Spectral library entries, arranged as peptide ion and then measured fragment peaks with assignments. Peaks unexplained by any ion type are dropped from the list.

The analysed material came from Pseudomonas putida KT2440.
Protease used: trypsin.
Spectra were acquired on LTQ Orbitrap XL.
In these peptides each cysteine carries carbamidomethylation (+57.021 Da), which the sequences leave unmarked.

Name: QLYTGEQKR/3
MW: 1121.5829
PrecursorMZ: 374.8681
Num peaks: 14
84.045 22 imm E-18
84.081 33 imm K-17
86.097 49 imm L/I
102.055 14 imm E
136.075 100 imm Y
175.118 32 y_1
207.625 3 y_3-17^2+
309.171 23 y_5^2+
359.694 48 y_6^2+
368.863 54 prec-18^3+
431.271 8 y_3
441.227 23 y_7^2+
617.334 30 y_5
718.388 8 y_6
Certainty: confident

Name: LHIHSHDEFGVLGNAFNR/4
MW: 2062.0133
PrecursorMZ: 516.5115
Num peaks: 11
175.119 13 y_1
251.150 12 b_2
272.136 4 y_2-17
289.160 11 y_2
436.229 35 y_3
485.232 11 b_8^2+
587.275 100 b_10^2+
621.313 5 y_5
636.808 10 b_11^2+
661.305 28 y_6-17
678.327 32 y_6
Certainty: confident